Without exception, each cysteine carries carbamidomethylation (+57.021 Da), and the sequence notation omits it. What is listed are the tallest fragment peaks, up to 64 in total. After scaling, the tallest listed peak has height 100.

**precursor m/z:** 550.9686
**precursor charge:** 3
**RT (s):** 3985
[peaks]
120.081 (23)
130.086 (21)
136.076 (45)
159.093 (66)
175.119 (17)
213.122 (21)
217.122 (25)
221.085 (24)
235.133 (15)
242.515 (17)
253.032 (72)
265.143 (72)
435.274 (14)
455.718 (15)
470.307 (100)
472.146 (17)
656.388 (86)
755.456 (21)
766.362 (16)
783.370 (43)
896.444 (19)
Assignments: 175.119 (y1); 470.307 (y4); 656.388 (y5); 755.456 (y6); 783.370 (b8); 896.444 (b9); 159.093 (Imm-W)
Proposed peptide: GHTSIATDLVWPVVR (very likely, 90%)
Calculated monoisotopic mass: 1649.8889 Da
Share of listed intensity explained: 47%
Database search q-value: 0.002
Source protein: Glucoamylase (glaA, P36914)
Protein's organism: Aspergillus oryzae
Measured neutral mass: 1649.884 Da

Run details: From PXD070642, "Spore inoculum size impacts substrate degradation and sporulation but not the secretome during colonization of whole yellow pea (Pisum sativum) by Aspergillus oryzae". Organisms in this study: Lathyrus oleraceus and Aspergillus oryzae RIB40. Conditions of this sample: material: aqueous extract of colonized pea; time: 7 days; medium: whole yellow pea (solid-state fermentation). Digestion enzyme: trypsin. Mass spectrometer used: Orbitrap Exploris 480.